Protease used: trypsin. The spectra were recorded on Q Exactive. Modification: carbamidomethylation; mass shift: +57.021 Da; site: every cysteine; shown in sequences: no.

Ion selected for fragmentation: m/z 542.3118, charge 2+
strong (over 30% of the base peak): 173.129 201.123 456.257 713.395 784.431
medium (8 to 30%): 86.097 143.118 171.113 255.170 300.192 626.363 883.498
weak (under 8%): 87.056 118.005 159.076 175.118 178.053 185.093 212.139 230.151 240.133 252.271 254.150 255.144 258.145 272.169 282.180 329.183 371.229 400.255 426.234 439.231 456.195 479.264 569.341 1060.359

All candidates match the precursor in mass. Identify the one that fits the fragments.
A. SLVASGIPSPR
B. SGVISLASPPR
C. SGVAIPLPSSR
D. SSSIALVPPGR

A = SLVASGIPSPR.

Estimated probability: 0.99
Interpreted peaks:
86.10	Imm-L/I
143.12	int(VA-CO)
159.08	int(AS)
171.11	int(VA)
173.13	a2
175.12	y1
185.09	int(PS)
201.12	b2
240.13	int(VAS-H2O)
255.14	y2-NH3
258.15	int(VAS)
272.17	y2
282.18	b3-H2O
300.19	b3
329.18	int(ASGI)
371.23	b4
439.23	y4-NH3
456.26	y4
569.34	y5
626.36	y6
713.40	y7
784.43	y8
883.50	y9